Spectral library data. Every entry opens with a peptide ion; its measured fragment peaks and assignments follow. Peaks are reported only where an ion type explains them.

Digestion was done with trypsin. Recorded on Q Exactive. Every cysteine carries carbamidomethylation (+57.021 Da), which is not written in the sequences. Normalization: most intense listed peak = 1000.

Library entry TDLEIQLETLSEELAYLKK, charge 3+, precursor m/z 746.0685
217.086 = 183 b2
242.153 = 146 internal IQ
340.152 = 130 internal DLE-H2O
355.238 = 155 internal IQL
358.163 = 82 internal DLE
388.294 = 78 y3
459.216 = 150 b4
544.303 = 87 a5
572.287 = 167 b5
622.389 = 402 y5
647.877 = 242 y11²⁺
682.346 = 110 b6-H2O
700.343 = 183 b6
889.505 = 102 y15²⁺
890.001 = 184 y15²⁺ 13C
914.485 = 123 a8
942.492 = 85 b8
993.551 = 67 y8
1068.074 = 121 y18²⁺
1080.604 = 161 y9
1193.687 = 65 y10
1664.917 = 641 y14
1907.044 = 1000 y16
2020.132 = 779 y17
ID confidence: 99%